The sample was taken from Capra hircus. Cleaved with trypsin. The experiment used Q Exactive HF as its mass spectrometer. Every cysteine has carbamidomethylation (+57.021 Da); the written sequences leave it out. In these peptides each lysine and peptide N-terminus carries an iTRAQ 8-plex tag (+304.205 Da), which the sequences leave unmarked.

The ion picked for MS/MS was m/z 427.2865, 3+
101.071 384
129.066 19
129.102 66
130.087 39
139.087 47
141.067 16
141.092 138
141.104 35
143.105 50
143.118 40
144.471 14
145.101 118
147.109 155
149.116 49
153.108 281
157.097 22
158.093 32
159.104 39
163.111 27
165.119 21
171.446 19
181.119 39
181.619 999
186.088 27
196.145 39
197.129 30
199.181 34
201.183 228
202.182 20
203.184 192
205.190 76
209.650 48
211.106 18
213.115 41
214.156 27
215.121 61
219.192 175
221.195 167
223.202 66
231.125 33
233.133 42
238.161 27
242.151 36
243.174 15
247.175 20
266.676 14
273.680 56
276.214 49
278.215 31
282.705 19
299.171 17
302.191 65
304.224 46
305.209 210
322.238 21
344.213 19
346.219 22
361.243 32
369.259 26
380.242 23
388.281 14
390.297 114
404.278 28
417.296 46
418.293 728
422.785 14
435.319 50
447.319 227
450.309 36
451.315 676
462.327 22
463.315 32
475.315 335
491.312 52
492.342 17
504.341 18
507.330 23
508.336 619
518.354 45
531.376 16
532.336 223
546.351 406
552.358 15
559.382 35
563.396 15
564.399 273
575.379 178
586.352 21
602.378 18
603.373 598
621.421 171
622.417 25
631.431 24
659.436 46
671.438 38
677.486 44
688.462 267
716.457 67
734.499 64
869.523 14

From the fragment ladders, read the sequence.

Precursor m/z = 427.2865, charge = 3+, neutral mass = 1278.838 Da.

y ladder as read from the C-terminus, with water plus a proton (19.018) as the base:
y1 451.315: +432.297 = K(+304.21)
y2 564.399: +113.084 = L/I
y3 677.486: +113.087 = L/I
y4 734.499: +57.013 = G
Last y ion to whole peptide (MH+): 545.35 = a gap (could be L/I + Q, after taking off the terminal +304.21, in either order)

b ions in order from the N-terminus, measured from a proton (1.007):
b1 418.293: +417.286 = L/I with the terminal +304.21
b2 475.315: +57.022 = G
b3 546.351: +71.036 = A
b4 603.373: +57.022 = G
b5 716.457: +113.084 = L/I
Beyond the last b ion, up to the whole peptide (MH+, less water): 545.38 = a gap (could be K(+304.21) + L/I, in either order)

The matched peptide is LGAGLIK, calculated mass 1278.848 Da. Telling L from I takes more than these masses.

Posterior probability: 99%
Matched peaks:
mz,ion
418.29,b1
451.32,y1
603.37,b4
546.35,b3
475.32,b2
564.40,y2
688.46,a5
447.32,a2
305.21,tag ion
575.38,a4
390.30,a1
716.46,b5
734.50,y4
518.35,a3
677.49,y3
186.09,internal GAG
282.71,y2^2+
299.17,internal GAGL